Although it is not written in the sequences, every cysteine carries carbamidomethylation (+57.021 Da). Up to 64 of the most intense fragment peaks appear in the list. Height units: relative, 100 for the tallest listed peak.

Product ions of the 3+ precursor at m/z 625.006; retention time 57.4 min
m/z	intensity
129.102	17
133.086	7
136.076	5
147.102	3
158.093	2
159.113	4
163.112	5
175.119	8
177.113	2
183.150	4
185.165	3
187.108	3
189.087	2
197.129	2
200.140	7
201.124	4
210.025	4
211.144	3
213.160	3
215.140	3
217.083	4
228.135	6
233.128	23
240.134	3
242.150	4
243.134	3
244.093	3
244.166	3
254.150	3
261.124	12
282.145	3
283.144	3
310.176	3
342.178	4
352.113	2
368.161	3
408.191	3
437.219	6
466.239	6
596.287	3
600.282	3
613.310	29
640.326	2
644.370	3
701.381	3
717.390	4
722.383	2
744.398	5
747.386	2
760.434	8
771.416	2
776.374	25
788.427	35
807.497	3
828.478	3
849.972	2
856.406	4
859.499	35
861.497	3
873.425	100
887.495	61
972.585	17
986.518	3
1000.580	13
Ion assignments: y1 +R = 175.12; y4 +GYA = 466.24; y5 +F = 613.31; y6 +Y = 776.37; y7 +P = 873.43; y7^2+ = 437.22; y8 +I = 986.52; y15^2+ = 849.97; b7 = 717.39; b8 +A = 788.43; b9 +V = 887.50; b10 +I = 1000.58; y1-NH3 = 158.09; y5-NH3 = 596.29; y7-NH3 = 856.41; a8 = 760.43; a9 = 859.50; a10 = 972.59; internal IP-CO = 183.15; internal VI-CO = 185.17; internal IT-H2O = 197.13; internal IP = 211.14; internal VI = 213.16; internal IT = 215.14; internal PY-CO = 233.13; internal PY = 261.12; internal YFG = 368.16; internal PYF = 408.19; immonium Y = 136.08
Top candidate: SSATRITAVIPYFGYAR
Certainty: almost certain, 99%
Mods: none | Elemental formula: C86H133N23O24 | Intensity explained: 76% | Order taken from the database: A3-T7, G14-A16

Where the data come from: The protein sample was treated with trypsin for digestion. Instrument: Q Exactive HF (fragmentation by HCD).